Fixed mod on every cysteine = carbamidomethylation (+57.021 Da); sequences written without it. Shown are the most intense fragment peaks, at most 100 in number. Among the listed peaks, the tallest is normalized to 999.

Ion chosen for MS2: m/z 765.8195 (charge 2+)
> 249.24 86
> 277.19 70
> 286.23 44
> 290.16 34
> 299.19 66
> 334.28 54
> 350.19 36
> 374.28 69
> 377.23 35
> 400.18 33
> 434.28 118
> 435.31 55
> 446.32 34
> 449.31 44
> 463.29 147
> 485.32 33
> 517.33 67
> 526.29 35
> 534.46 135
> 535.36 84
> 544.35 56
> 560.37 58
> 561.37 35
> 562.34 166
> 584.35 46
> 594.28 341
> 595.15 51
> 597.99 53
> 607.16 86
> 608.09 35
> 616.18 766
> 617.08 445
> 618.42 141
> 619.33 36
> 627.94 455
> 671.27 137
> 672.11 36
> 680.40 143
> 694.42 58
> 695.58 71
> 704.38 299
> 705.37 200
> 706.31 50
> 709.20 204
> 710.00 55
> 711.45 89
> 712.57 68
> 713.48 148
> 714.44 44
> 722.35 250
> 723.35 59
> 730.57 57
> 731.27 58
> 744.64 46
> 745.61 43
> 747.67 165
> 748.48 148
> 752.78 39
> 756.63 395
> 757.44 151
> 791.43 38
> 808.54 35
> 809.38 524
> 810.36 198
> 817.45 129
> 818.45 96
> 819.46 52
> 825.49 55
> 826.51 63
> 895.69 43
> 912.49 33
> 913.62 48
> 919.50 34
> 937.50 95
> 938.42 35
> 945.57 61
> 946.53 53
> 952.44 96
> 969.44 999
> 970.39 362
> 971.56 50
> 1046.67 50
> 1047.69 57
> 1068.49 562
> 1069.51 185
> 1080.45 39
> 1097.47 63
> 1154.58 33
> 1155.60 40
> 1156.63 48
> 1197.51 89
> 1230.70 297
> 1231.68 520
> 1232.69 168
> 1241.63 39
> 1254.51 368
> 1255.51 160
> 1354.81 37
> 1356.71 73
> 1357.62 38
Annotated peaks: [(290.16, "y2 +DR"), (377.23, "y3 +S"), (434.28, "y4 +G"), (594.28, "y5 +C"), (809.38, "y7 +SQ"), (969.44, "y8 +C"), (485.32, "y8²⁺"), (1068.49, "y9 +V"), (1197.51, "y10 +E"), (1254.51, "y11 +G"), (627.94, "y11²⁺"), (277.19, "b2 +LY"), (334.28, "b3 +G"), (463.29, "b4 +E"), (562.34, "b5 +V"), (937.50, "b8 +CSQ"), (1097.47, "b9 +C"), (1154.58, "b10 +G"), (1241.63, "b11 +S"), (1356.71, "b12 +D"), (952.44, "y8-NH3"), (544.35, "b5-H2O"), (704.38, "b6-H2O"), (919.50, "b8-H2O"), (1080.45, "b9-NH3"), (249.24, "a2"), (694.42, "a6"), (722.35, "y6 or b6"), (756.63, "prec-H2O²⁺"), (595.15, "y5 isotope"), (810.36, "y7 isotope"), (938.42, "b8 isotope"), (970.39, "y8 isotope"), (1069.51, "y9 isotope"), (1255.51, "y11 isotope"), (1357.62, "b12 isotope")]
Top candidate: LYGEVCSQCGSDR - 99%
Modifications: only the fixed ones | Chemical formula: C60H95N19O24S2 | Theoretical neutral mass: 1529.6239 Da | Error: +0.4 ppm | Backbone bonds with an ion: 10 of 12 | Observed mass: 1529.624 Da

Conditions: Organism(s): Eubacterium limosum. Sample conditions: strain: ATCC 8486; material: cells; medium: defined medium with 50 mM proline betaine; treatment: growth substrate proline betaine. The enzyme used for digestion was trypsin. Instrument | Orbitrap Fusion. The fragment scans are low resolution (about ±0.5 m/z).